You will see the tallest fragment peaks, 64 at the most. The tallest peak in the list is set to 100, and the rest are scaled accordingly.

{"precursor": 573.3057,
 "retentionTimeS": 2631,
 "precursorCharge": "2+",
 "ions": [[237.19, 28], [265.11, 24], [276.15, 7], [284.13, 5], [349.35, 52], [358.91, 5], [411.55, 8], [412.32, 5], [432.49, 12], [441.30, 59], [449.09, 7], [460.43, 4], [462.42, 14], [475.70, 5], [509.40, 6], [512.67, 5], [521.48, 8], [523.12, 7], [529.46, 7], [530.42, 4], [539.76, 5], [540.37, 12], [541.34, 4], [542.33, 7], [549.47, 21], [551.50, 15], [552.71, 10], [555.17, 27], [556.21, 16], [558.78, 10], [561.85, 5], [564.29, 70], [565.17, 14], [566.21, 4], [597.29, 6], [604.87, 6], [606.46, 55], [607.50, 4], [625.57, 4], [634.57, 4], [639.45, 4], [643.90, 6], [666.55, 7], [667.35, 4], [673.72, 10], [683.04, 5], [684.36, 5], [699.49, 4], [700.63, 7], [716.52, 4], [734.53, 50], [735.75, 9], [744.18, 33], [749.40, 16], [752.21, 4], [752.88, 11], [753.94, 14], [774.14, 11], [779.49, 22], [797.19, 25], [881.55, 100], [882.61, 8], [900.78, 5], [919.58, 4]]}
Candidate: TYFQGSLPAR[+6.0201], confident, 99%
PTMs: a heavy SILAC label on R10 | Theoretical neutral mass: 1144.5972 Da | Explained intensity: 59% | Organism: Mus musculus | Neutral mass: 1144.597 Da | Residues the ladder does not order: T1-Y2, P8-R10
Fragment matches: [(237.19, "a2"), (265.11, "b2"), (349.35, "y3"), (412.32, "b3"), (432.49, "y8-H2O^2"), (441.30, "y8^2"), (462.42, "y4"), (540.37, "b4"), (541.34, "b4 iso1"), (549.47, "y5"), (564.29, "p-H2O^2"), (597.29, "b5"), (606.46, "y6"), (607.50, "y6 iso1"), (684.36, "b6"), (716.52, "y7-H2O"), (734.53, "y7"), (779.49, "b7-H2O"), (881.55, "y8"), (882.61, "y8 iso1")]

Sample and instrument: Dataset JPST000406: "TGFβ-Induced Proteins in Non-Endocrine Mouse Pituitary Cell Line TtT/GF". Biological source: Mus musculus. Sample details: strain: TtT/GF; material: cultured cells; silac mix: vehicle (light) and SB431542 TGFβ receptor I inhibitor (heavy); fraction: fraction 19. Proteins were digested with trypsin. Data acquired on LTQ Orbitrap. Fragment masses are of low resolution, good to about 0.5 m/z.